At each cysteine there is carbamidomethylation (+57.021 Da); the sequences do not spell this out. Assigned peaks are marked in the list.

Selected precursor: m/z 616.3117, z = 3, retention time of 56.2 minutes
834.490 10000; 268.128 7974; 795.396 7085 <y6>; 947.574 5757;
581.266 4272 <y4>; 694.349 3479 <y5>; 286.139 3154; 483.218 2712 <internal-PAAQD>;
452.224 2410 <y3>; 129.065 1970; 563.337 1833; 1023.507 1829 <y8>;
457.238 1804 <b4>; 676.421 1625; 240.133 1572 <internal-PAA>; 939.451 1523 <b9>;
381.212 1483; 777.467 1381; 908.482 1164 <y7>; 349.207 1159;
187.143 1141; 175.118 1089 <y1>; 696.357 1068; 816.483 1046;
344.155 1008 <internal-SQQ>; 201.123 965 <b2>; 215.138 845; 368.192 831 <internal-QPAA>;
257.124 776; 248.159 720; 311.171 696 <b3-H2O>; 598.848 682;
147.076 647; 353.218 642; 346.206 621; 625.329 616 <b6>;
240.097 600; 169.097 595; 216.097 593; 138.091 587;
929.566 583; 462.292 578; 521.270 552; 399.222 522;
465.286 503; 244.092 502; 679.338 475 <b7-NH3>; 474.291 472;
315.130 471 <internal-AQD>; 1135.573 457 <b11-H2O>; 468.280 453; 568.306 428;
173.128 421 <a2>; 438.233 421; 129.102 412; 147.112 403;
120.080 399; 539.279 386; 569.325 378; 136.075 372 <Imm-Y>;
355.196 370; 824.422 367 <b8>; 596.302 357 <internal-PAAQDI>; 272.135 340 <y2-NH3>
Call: ISQQPAAQDITIEYNR [very high, 99%]
Chemical formula: C79H127N23O28 | Theoretical neutral mass: 1845.9221 Da | Error: -4.8 ppm | Cleavages seen: 10 of 15 | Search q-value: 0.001 | Protein match: Uncharacterized protein (NVIE_029440, A0A060HW07) | Position in protein: 25-40 | Taxon: Nitrososphaera viennensis | Neutral mass: 1845.913 Da | Peptide ends: one end was not made by the enzyme

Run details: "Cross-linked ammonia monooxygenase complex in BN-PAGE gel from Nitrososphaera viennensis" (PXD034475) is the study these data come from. Sampled organism(s): Nitrososphaera viennensis EN76. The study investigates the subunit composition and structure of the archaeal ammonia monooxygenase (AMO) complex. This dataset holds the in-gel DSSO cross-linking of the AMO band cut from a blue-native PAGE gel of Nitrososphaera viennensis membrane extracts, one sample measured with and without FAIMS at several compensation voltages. The digesting enzyme was trypsin. Mass spectrometer: Q Exactive HF. Fragmentation method: HCD.